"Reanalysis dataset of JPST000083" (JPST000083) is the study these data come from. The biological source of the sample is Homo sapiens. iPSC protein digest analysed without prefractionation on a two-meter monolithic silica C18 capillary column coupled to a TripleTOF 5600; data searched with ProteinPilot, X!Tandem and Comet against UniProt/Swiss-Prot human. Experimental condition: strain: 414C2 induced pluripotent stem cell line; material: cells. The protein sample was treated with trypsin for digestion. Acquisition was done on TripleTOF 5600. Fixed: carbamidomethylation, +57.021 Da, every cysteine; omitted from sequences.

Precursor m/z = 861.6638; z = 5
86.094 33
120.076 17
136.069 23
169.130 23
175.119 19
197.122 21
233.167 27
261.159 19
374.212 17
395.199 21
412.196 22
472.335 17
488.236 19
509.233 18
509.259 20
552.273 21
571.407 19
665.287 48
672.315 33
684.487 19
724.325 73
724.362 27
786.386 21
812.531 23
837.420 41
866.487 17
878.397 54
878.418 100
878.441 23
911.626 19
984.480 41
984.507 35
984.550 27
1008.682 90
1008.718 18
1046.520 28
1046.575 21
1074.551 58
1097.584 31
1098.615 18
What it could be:
1) TRYEDVNPVLLSGPEAPWRDPELLEGTCTPVQLVALIR | uncertain
Marked peaks:
86.094,immonium L/I
175.119,y1
488.236,b8^2
665.287,b5
684.487,y6
812.531,y7
878.397,b7